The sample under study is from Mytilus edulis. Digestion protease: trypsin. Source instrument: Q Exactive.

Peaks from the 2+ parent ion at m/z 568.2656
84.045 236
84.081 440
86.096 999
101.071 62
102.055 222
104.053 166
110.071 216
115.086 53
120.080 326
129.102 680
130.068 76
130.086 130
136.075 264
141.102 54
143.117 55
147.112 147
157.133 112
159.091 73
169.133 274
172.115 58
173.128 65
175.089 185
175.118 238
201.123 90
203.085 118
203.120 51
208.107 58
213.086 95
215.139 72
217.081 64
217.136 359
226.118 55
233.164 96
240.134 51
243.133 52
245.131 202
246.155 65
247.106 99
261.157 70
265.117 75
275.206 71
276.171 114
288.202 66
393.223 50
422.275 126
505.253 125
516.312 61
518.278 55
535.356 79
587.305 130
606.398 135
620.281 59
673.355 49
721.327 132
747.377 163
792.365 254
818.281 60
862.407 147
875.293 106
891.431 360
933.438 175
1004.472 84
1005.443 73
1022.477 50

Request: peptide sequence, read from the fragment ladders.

Charge 2+ and m/z 568.2656 put the neutral mass of the precursor at 1134.517 Da.

The y series is read from the C-terminus and starts from water plus a proton (19.018):
y1 175.118: +156.100 = R
y2 288.202: +113.084 = L/I
y4 516.312: +228.110 = a gap that could be D + L/I, or E + V, or M + P
y6 747.377: +231.065 = a gap that could be A + C(+57.02)
y7 862.407: +115.030 = D
y8 933.438: +71.031 = A
y9 1004.472: +71.034 = A
Final y -> MH+: 131.05 = M

So far the sequence reads MAAD[231.065][228.110]LR, with masses in place of the unread parts. I and L are not distinguished.

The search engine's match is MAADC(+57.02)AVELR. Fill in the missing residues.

231.065: C(+57.02)A, 231.068 by calculation
228.110: VE, 228.111 by calculation
Total: 1134.516 Da calculated, 1134.517 Da from the precursor.

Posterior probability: 99%
Interpreted peaks:
- imm(L/I), 86.096
- y1, 175.118
- imm(E-18), 84.045
- imm(E), 102.055
- a2, 175.089
- y8, 933.438
- imm(M), 104.053
- y6, 747.377
- y7, 862.407
- b2, 203.085
- y9, 1004.472
- y2, 288.202
- y4, 516.312